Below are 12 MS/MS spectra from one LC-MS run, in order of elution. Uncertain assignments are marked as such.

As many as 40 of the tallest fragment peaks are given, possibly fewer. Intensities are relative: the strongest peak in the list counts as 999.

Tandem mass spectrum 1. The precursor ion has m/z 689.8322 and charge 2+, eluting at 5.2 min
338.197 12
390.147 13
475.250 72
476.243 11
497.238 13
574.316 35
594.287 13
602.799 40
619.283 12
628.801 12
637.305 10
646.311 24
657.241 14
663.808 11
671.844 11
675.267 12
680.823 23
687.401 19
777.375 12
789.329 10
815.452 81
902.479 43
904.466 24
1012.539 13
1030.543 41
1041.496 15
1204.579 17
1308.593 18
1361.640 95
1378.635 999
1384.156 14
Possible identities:
* SSC[Propionamide]QSQLVHYR (prob. 0.90)
Elemental formula: C57H91N19O19S
Bonds covered: 9 of 10
Taxon: Phytophthora nicotianae
Identified fragments:
338.197 12 unknown
390.147 13 internal SC[Propionamide]Q
475.250 72 y(3)
476.243 11 unknown
497.238 13 unknown
574.316 35 y(4)
594.287 13 y(9)-NH3^2+
602.799 40 y(9)^2+
619.283 12 unknown
628.801 12 unknown
637.305 10 y(10)-H2O^2+
646.311 24 y(10)^2+
657.241 14 unknown
663.808 11 unknown
671.844 11 unknown
675.267 12 unknown
680.823 23 prec-H2O^2+
687.401 19 y(5)
777.375 12 unknown
789.329 10 unknown
815.452 81 y(6)
902.479 43 y(7)
904.466 24 unknown
1012.539 13 y(8)-H2O
1030.543 41 y(8)
1041.496 15 b(9)
1204.579 17 y(9)
1308.593 18 unknown
1361.640 95 unknown
1378.635 999 unknown
1384.156 14 unknown

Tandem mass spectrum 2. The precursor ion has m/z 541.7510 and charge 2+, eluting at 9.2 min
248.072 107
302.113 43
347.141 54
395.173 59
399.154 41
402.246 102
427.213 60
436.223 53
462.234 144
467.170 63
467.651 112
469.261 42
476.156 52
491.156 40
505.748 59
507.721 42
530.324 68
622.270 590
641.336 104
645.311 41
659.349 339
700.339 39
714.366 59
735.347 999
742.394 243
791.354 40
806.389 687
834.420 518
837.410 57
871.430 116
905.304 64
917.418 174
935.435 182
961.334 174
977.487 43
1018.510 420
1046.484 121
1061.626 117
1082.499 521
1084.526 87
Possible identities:
* SC[Carbamidomethyl]VLC[Carbamidomethyl]GTER picked at isotope +1 (prob. 0.85)
Elemental formula: C41H72N14O16S2
Bonds covered: 4 of 8
Taxon: Phytophthora nicotianae
Identified fragments:
248.072 107 b(2)
302.113 43 unknown
347.141 54 b(3)
395.173 59 unknown
399.154 41 unknown
402.246 102 unknown
427.213 60 unknown
436.223 53 unknown
462.234 144 y(4)
467.170 63 unknown
467.651 112 unknown
469.261 42 unknown
476.156 52 unknown
491.156 40 unknown
505.748 59 unknown
507.721 42 unknown
530.324 68 unknown
622.270 590 y(5)
641.336 104 unknown
645.311 41 unknown
659.349 339 unknown
700.339 39 unknown
714.366 59 unknown
735.347 999 y(6)
742.394 243 unknown
791.354 40 unknown
806.389 687 unknown
834.420 518 y(7)
837.410 57 unknown
871.430 116 unknown
905.304 64 unknown
917.418 174 unknown
935.435 182 unknown
961.334 174 unknown
977.487 43 unknown
1018.510 420 unknown
1046.484 121 unknown
1061.626 117 unknown
1082.499 521 unknown
1084.526 87 unknown
Looks chimeric with: FEM[Oxidation]EQNLR (2+), giving y(3) 402.246, y(5) 659.349, y(6) 806.389, y(7) 935.435

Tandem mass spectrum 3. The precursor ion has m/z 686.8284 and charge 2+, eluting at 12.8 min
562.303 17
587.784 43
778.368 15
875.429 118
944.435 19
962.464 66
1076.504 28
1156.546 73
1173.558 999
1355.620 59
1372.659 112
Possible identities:
* AQPNSPSEWAASK (prob. 0.99)
Elemental formula: C59H89N17O21
Bonds covered: 6 of 12
Identified fragments:
562.303 17 y(5)
587.784 43 unknown
778.368 15 y(7)
875.429 118 y(8)
944.435 19 unknown
962.464 66 y(9)
1076.504 28 y(10)
1156.546 73 unknown
1173.558 999 y(11)
1355.620 59 unknown
1372.659 112 prec

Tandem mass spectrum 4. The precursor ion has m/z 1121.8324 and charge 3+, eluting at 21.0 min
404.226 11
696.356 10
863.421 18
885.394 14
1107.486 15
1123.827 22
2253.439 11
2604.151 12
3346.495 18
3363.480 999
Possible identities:
* DAAEPDLDKETANAAADANDQSSQATATDAGTAR picked at isotope +1 (prob. 0.30)
* DAAEPDLDKETANAAADANDQSSQ[Deamidated]ATATDAGTAR (prob. 0.10)
* DAAEPDLDKETANAAADAN[Deamidated]DQSSQATATDAGTAR (prob. 0.10)
* DAAEPDLDKETANAAADANDQ[Deamidated]SSQATATDAGTAR (prob. 0.05)
Identified fragments (top candidate):
404.226 11 y(4)
696.356 10 unknown
863.421 18 y(9)
885.394 14 b(18)^2+
1107.486 15 b(22)^2+
1123.827 22 unknown
2253.439 11 unknown
2604.151 12 unknown
3346.495 18 unknown
3363.480 999 unknown

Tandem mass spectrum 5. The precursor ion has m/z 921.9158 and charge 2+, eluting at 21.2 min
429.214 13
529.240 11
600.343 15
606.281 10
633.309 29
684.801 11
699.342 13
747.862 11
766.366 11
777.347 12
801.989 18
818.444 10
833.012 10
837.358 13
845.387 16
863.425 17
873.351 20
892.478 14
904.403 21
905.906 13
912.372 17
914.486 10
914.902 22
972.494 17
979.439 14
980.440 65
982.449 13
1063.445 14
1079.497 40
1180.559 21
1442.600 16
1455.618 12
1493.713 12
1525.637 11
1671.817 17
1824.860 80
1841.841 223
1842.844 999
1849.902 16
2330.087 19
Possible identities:
* FGLESETVSGTTDQ[Deamidated]QSR (prob. 0.30)
* FGLESETVSGTTDQQ[Deamidated]SR (prob. 0.30)
Same sequence; the site is what is uncertain.
Identified fragments (top candidate):
429.214 13 b(4)-H2O
529.240 11 unknown
600.343 15 unknown
606.281 10 unknown
633.309 29 unknown
684.801 11 unknown
699.342 13 unknown
747.862 11 unknown
766.366 11 unknown
777.347 12 unknown
801.989 18 unknown
818.444 10 unknown
833.012 10 unknown
837.358 13 unknown
845.387 16 unknown
863.425 17 b(8)
873.351 20 unknown
892.478 14 unknown
904.403 21 unknown
905.906 13 unknown
912.372 17 unknown
914.486 10 unknown
914.902 22 unknown
972.494 17 unknown
979.439 14 unknown
980.440 65 y(9)
982.449 13 unknown
1063.445 14 unknown
1079.497 40 unknown
1180.559 21 y(11)
1442.600 16 unknown
1455.618 12 unknown
1493.713 12 unknown
1525.637 11 unknown
1671.817 17 unknown
1824.860 80 unknown
1841.841 223 unknown
1842.844 999 unknown
1849.902 16 unknown
2330.087 19 unknown

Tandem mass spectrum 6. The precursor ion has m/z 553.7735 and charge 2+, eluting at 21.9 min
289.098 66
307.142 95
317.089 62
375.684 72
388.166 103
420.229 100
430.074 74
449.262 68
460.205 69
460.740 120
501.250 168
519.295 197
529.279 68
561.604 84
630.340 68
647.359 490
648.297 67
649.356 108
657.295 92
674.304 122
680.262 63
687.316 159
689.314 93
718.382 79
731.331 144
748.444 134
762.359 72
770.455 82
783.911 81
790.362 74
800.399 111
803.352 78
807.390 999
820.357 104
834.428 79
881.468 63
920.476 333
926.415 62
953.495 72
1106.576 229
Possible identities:
* DAIC[Carbamidomethyl]QVLC[Carbamidomethyl]K (prob. 0.99)
Elemental formula: C45H79N13O15S2
Bonds covered: 6 of 8
Identified fragments:
289.098 66 internal C[Carbamidomethyl]Q
307.142 95 y(2)
317.089 62 unknown
375.684 72 unknown
388.166 103 internal C[Carbamidomethyl]QV
420.229 100 y(3)
430.074 74 unknown
449.262 68 unknown
460.205 69 unknown
460.740 120 y(7)^2+
501.250 168 internal IC[Carbamidomethyl]QV
519.295 197 y(4)
529.279 68 unknown
561.604 84 unknown
630.340 68 y(5)-NH3
647.359 490 y(5)
648.297 67 unknown
649.356 108 unknown
657.295 92 unknown
674.304 122 unknown
680.262 63 unknown
687.316 159 b(6)
689.314 93 unknown
718.382 79 unknown
731.331 144 unknown
748.444 134 unknown
762.359 72 unknown
770.455 82 unknown
783.911 81 unknown
790.362 74 y(6)-NH3
800.399 111 b(7)
803.352 78 unknown
807.390 999 y(6)
820.357 104 unknown
834.428 79 unknown
881.468 63 unknown
920.476 333 y(7)
926.415 62 unknown
953.495 72 unknown
1106.576 229 unknown

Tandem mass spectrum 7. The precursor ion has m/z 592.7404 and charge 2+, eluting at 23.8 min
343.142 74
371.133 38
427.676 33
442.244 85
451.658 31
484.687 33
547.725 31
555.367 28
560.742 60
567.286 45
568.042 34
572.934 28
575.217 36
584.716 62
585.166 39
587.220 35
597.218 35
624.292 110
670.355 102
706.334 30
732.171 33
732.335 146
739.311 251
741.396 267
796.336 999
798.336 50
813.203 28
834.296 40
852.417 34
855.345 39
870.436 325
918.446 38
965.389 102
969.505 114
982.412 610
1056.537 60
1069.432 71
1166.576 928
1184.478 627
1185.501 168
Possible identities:
* N[Deamidated]SWGDSWGM[Oxidation]K (prob. 0.80)
* N[Deamidated]SWGDSW[Oxidation]GMK (prob. 0.15)
Same sequence; the site is what is uncertain.
Identified fragments (top candidate):
343.142 74 unknown
371.133 38 b(3)-H2O
427.676 33 unknown
442.244 85 unknown
451.658 31 unknown
484.687 33 unknown
547.725 31 unknown
555.367 28 unknown
560.742 60 prec-CH4SO^2+
567.286 45 unknown
568.042 34 unknown
572.934 28 unknown
575.217 36 unknown
584.716 62 unknown
585.166 39 unknown
587.220 35 unknown
597.218 35 unknown
624.292 110 y(5)
670.355 102 unknown
706.334 30 unknown
732.171 33 unknown
732.335 146 y(7)-CH4SO
739.311 251 y(6)
741.396 267 unknown
796.336 999 y(7)
798.336 50 unknown
813.203 28 unknown
834.296 40 b(7)
852.417 34 unknown
855.345 39 unknown
870.436 325 unknown
918.446 38 unknown
965.389 102 y(8)-NH3
969.505 114 unknown
982.412 610 y(8)
1056.537 60 unknown
1069.432 71 y(9)
1166.576 928 unknown
1184.478 627 prec
1185.501 168 unknown

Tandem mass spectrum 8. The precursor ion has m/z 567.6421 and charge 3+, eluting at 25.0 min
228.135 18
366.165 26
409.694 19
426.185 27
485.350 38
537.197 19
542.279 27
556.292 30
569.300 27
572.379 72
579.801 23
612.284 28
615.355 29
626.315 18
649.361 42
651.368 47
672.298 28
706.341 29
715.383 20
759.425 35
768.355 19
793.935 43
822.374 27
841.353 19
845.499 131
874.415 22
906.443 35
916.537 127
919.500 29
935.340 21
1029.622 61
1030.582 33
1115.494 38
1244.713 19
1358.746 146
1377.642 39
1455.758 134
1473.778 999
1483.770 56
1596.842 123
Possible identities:
* NIDGGNTLAC[Carbamidomethyl]LSPIKK (prob. 0.99)
Elemental formula: C72H125N21O24S
Bonds covered: 10 of 15
Identified fragments:
228.135 18 b(2)
366.165 26 unknown
409.694 19 unknown
426.185 27 unknown
485.350 38 y(4)
537.197 19 unknown
542.279 27 unknown
556.292 30 unknown
569.300 27 unknown
572.379 72 y(5)
579.801 23 unknown
612.284 28 unknown
615.355 29 unknown
626.315 18 unknown
649.361 42 unknown
651.368 47 y(12)^2+
672.298 28 b(7)
706.341 29 unknown
715.383 20 unknown
759.425 35 unknown
768.355 19 b(8)-NH3
793.935 43 y(15)^2+
822.374 27 unknown
841.353 19 unknown
845.499 131 y(7)
874.415 22 unknown
906.443 35 unknown
916.537 127 y(8)
919.500 29 unknown
935.340 21 unknown
1029.622 61 y(9)
1030.582 33 unknown
1115.494 38 unknown
1244.713 19 y(11)
1358.746 146 y(13)
1377.642 39 unknown
1455.758 134 y(14)-H2O
1473.778 999 y(14)
1483.770 56 unknown
1596.842 123 unknown

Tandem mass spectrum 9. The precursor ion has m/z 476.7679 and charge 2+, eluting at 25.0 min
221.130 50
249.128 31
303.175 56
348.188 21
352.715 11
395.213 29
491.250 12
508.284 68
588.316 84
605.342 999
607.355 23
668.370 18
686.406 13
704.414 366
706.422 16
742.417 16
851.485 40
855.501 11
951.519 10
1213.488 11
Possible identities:
* TFVYAVPR (prob. 0.70)
Identified fragments:
221.130 50 a(2)
249.128 31 b(2)
303.175 56 y(5)^2+
348.188 21 b(3)
352.715 11 y(6)^2+
395.213 29 unknown
491.250 12 unknown
508.284 68 unknown
588.316 84 y(5)-NH3
605.342 999 y(5)
607.355 23 unknown
668.370 18 unknown
686.406 13 unknown
704.414 366 y(6)
706.422 16 unknown
742.417 16 unknown
851.485 40 y(7)
855.501 11 unknown
951.519 10 unknown
1213.488 11 unknown

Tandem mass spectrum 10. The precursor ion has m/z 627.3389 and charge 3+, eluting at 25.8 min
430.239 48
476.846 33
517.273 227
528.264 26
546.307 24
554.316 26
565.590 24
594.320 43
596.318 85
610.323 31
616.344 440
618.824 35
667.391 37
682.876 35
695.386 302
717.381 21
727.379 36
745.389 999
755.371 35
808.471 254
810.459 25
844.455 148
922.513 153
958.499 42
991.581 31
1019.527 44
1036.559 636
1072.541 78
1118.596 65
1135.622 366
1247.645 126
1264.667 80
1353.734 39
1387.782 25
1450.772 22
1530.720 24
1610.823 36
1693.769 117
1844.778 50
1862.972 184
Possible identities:
* RLPNN[Deamidated]VLNNVEVSPASR (prob. 0.55)
* RLPN[Deamidated]NVLNNVEVSPASR (prob. 0.40)
Same sequence; the site is what is uncertain.
Identified fragments (top candidate):
430.239 48 y(4)
476.846 33 unknown
517.273 227 y(5)
528.264 26 y(10)-NH3^2+
546.307 24 unknown
554.316 26 unknown
565.590 24 unknown
594.320 43 unknown
596.318 85 b(5)
610.323 31 unknown
616.344 440 y(6)
618.824 35 unknown
667.391 37 a(6)
682.876 35 unknown
695.386 302 b(6)
717.381 21 b(13)-NH3^2+
727.379 36 y(7)-H2O
745.389 999 y(7)
755.371 35 unknown
808.471 254 b(7)
810.459 25 unknown
844.455 148 y(8)
922.513 153 b(8)
958.499 42 y(9)
991.581 31 unknown
1019.527 44 b(9)-NH3
1036.559 636 b(9)
1072.541 78 y(10)
1118.596 65 b(10)-NH3
1135.622 366 b(10)
1247.645 126 b(11)-NH3
1264.667 80 b(11)
1353.734 39 unknown
1387.782 25 unknown
1450.772 22 b(13)
1530.720 24 unknown
1610.823 36 y(15)
1693.769 117 unknown
1844.778 50 unknown
1862.972 184 unknown

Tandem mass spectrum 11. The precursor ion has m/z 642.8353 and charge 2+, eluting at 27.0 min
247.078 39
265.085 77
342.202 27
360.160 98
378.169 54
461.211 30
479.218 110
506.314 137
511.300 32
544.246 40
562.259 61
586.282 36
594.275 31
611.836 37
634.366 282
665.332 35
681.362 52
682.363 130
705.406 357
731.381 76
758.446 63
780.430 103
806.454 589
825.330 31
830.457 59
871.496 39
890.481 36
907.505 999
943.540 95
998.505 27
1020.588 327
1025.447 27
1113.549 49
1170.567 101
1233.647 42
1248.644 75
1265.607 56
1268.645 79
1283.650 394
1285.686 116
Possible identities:
* M[Dioxidation]TITTAQFALR (prob. 0.85)
Elemental formula: C55H93N15O18S
Bonds covered: 6 of 10
Identified fragments:
247.078 39 b(2)-H2O
265.085 77 b(2)
342.202 27 unknown
360.160 98 b(3)-H2O
378.169 54 b(3)
461.211 30 b(4)-H2O
479.218 110 b(4)
506.314 137 y(4)
511.300 32 unknown
544.246 40 unknown
562.259 61 b(5)-H2O
586.282 36 unknown
594.275 31 unknown
611.836 37 unknown
634.366 282 y(5)
665.332 35 unknown
681.362 52 unknown
682.363 130 unknown
705.406 357 y(6)
731.381 76 unknown
758.446 63 unknown
780.430 103 unknown
806.454 589 y(7)
825.330 31 unknown
830.457 59 unknown
871.496 39 unknown
890.481 36 y(8)-NH3
907.505 999 y(8)
943.540 95 unknown
998.505 27 unknown
1020.588 327 y(9)
1025.447 27 unknown
1113.549 49 unknown
1170.567 101 unknown
1233.647 42 unknown
1248.644 75 unknown
1265.607 56 unknown
1268.645 79 unknown
1283.650 394 unknown
1285.686 116 unknown

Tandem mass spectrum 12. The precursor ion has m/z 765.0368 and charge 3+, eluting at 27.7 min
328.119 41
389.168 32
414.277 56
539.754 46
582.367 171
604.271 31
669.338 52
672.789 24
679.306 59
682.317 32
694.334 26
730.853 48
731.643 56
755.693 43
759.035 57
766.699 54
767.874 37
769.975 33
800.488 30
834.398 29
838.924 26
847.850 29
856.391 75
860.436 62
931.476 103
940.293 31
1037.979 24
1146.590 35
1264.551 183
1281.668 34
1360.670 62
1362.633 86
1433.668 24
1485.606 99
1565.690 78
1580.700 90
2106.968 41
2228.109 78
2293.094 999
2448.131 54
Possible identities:
* DKDGYVGVQDADVAM[Oxidation]MPAPVAK (prob. 0.70)
* DKDGYVGVQDADVAMM[Oxidation]PAPVAK (prob. 0.15)
Same sequence; the site is what is uncertain.
Identified fragments (top candidate):
328.119 41 unknown
389.168 32 unknown
414.277 56 y(4)
539.754 46 unknown
582.367 171 y(6)
604.271 31 unknown
669.338 52 unknown
672.789 24 unknown
679.306 59 unknown
682.317 32 unknown
694.334 26 unknown
730.853 48 unknown
731.643 56 unknown
755.693 43 unknown
759.035 57 prec-H2O^3+
766.699 54 unknown
767.874 37 unknown
769.975 33 unknown
800.488 30 unknown
834.398 29 b(8)
838.924 26 unknown
847.850 29 b(16)-NH3^2+
856.391 75 b(16)^2+
860.436 62 y(8)
931.476 103 y(9)
940.293 31 unknown
1037.979 24 unknown
1146.590 35 unknown
1264.551 183 unknown
1281.668 34 unknown
1360.670 62 unknown
1362.633 86 b(13)
1433.668 24 b(14)
1485.606 99 unknown
1565.690 78 unknown
1580.700 90 b(15)
2106.968 41 unknown
2228.109 78 unknown
2293.094 999 prec
2448.131 54 unknown

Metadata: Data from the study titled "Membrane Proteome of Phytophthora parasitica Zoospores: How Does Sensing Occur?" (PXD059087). The specimen is from Phytophthora nicotianae. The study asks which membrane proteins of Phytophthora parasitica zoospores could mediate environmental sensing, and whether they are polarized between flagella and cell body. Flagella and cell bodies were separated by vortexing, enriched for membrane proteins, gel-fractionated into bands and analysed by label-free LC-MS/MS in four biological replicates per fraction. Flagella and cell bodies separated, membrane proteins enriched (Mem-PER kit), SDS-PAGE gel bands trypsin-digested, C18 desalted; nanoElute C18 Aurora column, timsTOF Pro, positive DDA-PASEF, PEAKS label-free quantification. Sample conditions: material: zoospore flagella membrane fraction; time: zoospore stage; medium: V8 liquid medium, then 2% water agar for 7 days, zoospores released in water; extract: membrane-enriched (Mem-PER), SDS-PAGE gel band in-gel tryptic digest. Protease used: trypsin. Measured on timsTOF Pro.